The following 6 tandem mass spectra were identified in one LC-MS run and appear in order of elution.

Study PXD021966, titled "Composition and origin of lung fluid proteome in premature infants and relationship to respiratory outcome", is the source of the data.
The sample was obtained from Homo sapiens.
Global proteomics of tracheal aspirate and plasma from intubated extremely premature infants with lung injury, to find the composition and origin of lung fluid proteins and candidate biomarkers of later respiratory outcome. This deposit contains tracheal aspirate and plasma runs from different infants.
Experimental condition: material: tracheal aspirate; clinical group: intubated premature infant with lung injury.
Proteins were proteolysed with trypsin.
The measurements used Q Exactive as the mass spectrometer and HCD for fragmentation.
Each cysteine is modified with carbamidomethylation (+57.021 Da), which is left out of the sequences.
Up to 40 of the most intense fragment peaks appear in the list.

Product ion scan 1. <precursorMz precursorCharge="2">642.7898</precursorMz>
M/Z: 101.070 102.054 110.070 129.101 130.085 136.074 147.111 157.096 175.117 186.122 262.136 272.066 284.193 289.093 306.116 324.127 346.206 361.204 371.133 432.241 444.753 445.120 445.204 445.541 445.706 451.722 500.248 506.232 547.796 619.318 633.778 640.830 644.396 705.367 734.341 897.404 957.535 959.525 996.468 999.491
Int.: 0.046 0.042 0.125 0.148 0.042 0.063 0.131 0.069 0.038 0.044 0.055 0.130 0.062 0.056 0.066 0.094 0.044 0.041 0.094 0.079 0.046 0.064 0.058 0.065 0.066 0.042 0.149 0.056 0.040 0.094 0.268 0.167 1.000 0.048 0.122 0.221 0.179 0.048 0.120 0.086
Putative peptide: QCVYDLCAQK
Confidence: 0.99
Other candidates: none found
Fragment ions: [(633.778, "prec-H2O^2"), (897.404, "y7"), (129.101, "y1-H2O"), (147.111, "y1"), (272.066, "b2-NH3"), (734.341, "y6"), (996.468, "y8"), (371.133, "b3-NH3"), (619.318, "y5"), (136.074, "imm. Y"), (289.093, "b2"), (506.232, "y4"), (101.070, "a1"), (346.206, "y3"), (130.085, "y1-NH3")]

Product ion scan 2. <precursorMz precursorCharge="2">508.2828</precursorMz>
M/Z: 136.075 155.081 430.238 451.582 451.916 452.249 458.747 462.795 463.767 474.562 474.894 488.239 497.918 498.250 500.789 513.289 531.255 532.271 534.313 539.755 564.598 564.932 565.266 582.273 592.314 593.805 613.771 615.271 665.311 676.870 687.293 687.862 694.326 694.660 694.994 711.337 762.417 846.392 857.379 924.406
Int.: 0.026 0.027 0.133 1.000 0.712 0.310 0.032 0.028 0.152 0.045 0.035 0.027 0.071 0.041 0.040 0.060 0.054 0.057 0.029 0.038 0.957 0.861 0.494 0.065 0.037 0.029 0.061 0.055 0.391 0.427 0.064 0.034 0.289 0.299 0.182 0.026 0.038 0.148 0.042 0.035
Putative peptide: VGPGLTLCAK
Confidence: 0.90
Other candidates: none found
Fragment ions: [(430.238, "y8^2"), (762.417, "y7"), (592.314, "y5"), (458.747, "y9^2")]

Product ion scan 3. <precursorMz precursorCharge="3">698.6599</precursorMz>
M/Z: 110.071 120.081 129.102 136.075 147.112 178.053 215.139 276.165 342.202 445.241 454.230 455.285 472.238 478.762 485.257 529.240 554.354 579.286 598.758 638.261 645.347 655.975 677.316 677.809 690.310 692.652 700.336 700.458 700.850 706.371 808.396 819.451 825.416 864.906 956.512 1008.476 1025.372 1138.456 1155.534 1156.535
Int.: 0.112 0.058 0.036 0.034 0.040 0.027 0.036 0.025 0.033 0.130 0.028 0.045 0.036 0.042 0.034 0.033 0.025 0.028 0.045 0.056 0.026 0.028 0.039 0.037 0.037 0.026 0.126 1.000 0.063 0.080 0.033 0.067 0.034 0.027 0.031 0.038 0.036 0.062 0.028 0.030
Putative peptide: GATHCYDGYIHLSGGGLSTK
Confidence: 0.90
Other candidates: none found
Fragment ions: [(110.071, "imm. H"), (706.371, "y8"), (819.451, "y9"), (1138.456, "b10"), (638.261, "b11^2"), (478.762, "y10^2"), (147.112, "y1"), (1025.372, "b9"), (129.102, "y1-H2O"), (136.075, "imm. Y"), (956.512, "y10"), (655.975, "y18^3"), (692.652, "prec-H2O^3"), (645.347, "y13^2")]

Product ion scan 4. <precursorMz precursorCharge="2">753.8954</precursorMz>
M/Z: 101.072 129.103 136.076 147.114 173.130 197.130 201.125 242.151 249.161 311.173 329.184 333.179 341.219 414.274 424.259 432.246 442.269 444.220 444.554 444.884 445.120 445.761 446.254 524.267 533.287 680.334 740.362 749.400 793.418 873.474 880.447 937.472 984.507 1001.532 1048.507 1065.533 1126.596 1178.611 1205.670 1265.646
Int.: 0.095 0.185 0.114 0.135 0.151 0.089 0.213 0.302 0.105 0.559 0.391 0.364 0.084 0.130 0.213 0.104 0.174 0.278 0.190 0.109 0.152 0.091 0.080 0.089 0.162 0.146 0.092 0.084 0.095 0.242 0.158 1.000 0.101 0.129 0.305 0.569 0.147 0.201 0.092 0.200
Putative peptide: GALSLQGSIM(ox)TVGEK
Confidence: 0.99
Other candidates: none found
Fragment ions: [(937.472, "y9"), (1065.533, "y10"), (311.173, "b4-H2O"), (329.184, "b4"), (333.179, "y3"), (1048.507, "y10-NH3"), (242.151, "b3"), (873.474, "y9-CH4SO"), (424.259, "b5-H2O"), (201.125, "LS internal"), (1178.611, "y11"), (1265.646, "y12"), (129.103, "y1-H2O"), (442.269, "b5"), (880.447, "y8"), (173.130, "LS-CO internal"), (680.334, "y6"), (147.114, "y1"), (414.274, "a5"), (1001.532, "y10-CH4SO"), (432.246, "y4"), (793.418, "y7"), (101.072, "a2"), (524.267, "y10-H2O^2")]

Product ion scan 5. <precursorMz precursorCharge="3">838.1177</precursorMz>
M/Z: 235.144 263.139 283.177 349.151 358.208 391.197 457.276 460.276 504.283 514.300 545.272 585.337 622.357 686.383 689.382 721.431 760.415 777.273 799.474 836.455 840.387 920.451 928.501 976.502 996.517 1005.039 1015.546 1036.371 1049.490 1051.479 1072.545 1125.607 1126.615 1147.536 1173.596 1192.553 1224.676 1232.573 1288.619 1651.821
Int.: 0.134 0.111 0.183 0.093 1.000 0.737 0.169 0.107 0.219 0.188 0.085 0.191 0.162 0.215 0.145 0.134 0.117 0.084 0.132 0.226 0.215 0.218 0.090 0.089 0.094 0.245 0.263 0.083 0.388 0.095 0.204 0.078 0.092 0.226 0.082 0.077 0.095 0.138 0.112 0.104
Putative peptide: VYQIPGKPEIVDSASELTAGVPNK
Confidence: 0.99
Other candidates: none found
Fragment ions: [(358.208, "y3"), (391.197, "b3"), (1015.546, "y10"), (1005.039, "y20^2"), (504.283, "b4"), (686.383, "y7"), (585.337, "y6"), (514.300, "y5"), (283.177, "PGK internal"), (457.276, "y4"), (622.357, "PGKPEI internal"), (235.144, "a2"), (799.474, "y8"), (1288.619, "y13"), (263.139, "b2"), (1224.676, "b11"), (996.517, "y20-NH3^2"), (1126.615, "b22^2"), (928.501, "y9"), (1173.596, "y12"), (1125.607, "y22^2")]

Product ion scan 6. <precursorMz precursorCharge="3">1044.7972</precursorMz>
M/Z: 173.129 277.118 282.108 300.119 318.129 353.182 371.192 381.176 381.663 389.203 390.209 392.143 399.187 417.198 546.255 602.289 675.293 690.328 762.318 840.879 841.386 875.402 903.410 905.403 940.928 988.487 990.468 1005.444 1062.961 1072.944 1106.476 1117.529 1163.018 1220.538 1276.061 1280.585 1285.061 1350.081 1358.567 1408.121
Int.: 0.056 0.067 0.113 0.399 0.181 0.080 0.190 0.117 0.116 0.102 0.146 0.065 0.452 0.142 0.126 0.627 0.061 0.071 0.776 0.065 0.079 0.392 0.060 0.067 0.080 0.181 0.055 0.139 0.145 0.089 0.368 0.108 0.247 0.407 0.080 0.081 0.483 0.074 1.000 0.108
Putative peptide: ESTVFEDLSDEAERDEYELLCPDNTR
Confidence: 0.99
Other candidates: none found
Fragment ions: [(762.318, "y6"), (602.289, "y5"), (1285.061, "y21^2"), (399.187, "b4-H2O"), (1220.538, "y20^2"), (300.119, "b3-H2O"), (875.402, "y7"), (1106.476, "y18^2"), (1163.018, "y19^2"), (318.129, "b3"), (988.487, "y8"), (390.209, "y3"), (1062.961, "y17^2"), (417.198, "b4"), (1005.444, "y16^2"), (546.255, "b5-H2O"), (381.663, "y6^2"), (1117.529, "y9"), (1408.121, "y23^2"), (389.203, "a4"), (1072.944, "b18^2"), (1280.585, "y10"), (940.928, "y15^2"), (841.386, "y13^2+i"), (1350.081, "y22-NH3^2"), (905.403, "y14^2"), (277.118, "FE internal"), (392.143, "FED internal"), (840.879, "y13^2"), (675.293, "b6-H2O"), (903.410, "b8-H2O")]